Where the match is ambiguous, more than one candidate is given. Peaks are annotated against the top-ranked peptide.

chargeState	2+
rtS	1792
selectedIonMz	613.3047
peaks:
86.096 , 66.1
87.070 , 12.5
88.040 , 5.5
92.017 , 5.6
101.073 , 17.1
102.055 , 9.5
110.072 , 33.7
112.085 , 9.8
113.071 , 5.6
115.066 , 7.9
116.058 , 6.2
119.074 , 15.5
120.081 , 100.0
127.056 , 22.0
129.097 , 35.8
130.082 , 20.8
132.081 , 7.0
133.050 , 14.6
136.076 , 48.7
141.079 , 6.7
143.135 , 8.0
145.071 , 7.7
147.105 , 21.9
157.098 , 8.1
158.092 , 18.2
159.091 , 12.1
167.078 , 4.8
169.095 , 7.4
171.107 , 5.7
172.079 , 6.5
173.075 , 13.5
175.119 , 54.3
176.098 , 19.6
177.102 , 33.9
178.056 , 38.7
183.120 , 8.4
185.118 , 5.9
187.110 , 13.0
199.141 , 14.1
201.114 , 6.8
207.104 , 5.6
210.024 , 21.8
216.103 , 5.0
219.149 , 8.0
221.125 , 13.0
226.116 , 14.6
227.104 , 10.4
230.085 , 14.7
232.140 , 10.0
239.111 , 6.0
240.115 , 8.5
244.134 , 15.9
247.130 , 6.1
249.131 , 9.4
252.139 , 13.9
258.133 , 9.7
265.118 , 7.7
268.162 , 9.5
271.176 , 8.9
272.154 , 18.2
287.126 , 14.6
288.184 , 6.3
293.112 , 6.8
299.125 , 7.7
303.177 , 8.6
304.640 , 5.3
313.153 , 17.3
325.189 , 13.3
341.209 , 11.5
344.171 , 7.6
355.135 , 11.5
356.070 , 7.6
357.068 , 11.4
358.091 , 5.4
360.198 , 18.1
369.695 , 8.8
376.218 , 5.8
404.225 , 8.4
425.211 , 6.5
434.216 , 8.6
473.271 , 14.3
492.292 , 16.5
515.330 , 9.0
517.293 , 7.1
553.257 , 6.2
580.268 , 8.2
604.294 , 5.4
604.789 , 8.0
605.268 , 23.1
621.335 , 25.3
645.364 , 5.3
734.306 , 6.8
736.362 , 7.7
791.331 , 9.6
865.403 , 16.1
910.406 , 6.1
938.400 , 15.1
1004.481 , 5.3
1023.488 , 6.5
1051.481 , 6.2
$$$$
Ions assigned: 86.096 -> immonium L/I; 88.040 -> immonium D; 102.055 -> immonium E; 112.085 -> immonium R-NH3; 120.081 -> immonium F; 158.092 -> y1-NH3; 175.119 -> y1; 177.102 -> a1; 271.176 -> y2-NH3; 344.171 -> b2-NH3; 492.292 -> y4; 604.294 -> prec-H2O(2+); 604.789 -> prec-NH3(2+); 605.268 -> b4; 621.335 -> y5; 734.306 -> b5; 736.362 -> y6; 791.331 -> b6; 865.403 -> y7; 910.406 -> a7; 938.400 -> b7; 1004.481 -> y8-NH3; 1023.488 -> a8; 1051.481 -> b8
Proposed peptide: (cam)-FREDEGFLR (0.55); or another sequence or form (0.45)
Precursor neutral mass: 1224.595 Da

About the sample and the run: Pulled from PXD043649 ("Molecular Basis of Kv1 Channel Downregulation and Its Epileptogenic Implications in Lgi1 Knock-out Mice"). The sample analysed here came from Mus musculus. Sample conditions: extract: anti-Kv1.2 immunoprecipitate (CHAPS-solubilised). Digested with trypsin. Source instrument: Q Exactive.